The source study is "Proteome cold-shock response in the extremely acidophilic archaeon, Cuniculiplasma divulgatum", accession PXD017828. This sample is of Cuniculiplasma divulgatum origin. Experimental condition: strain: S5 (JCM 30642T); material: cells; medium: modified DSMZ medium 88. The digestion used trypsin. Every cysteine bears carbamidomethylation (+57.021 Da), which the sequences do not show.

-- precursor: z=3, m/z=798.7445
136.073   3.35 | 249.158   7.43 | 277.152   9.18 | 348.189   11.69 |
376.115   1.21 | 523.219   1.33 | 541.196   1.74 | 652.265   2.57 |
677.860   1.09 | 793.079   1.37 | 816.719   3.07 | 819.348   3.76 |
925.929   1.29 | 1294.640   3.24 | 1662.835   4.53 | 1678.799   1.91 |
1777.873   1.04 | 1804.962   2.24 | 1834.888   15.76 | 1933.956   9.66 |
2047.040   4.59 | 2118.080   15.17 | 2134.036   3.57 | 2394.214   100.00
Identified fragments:
m/z 1777.87: y16
m/z 1834.89: y17 +G
m/z 1933.96: y18 +V
m/z 2047.04: y19 +L
m/z 2118.08: y20 +A
m/z 277.15: b2 +YL
m/z 348.19: b3 +A
m/z 1294.64: b12
m/z 1662.84: b16
m/z 249.16: a2
m/z 793.08: precursor-NH3+++
m/z 2394.21: precursor
m/z 136.07: imm Y
Interpretation: YLALVGDPVTNEPIGTTEQNLK with a sodium ion in place of a proton (+21.982 Da) (unlocalised) (confidence 0.40)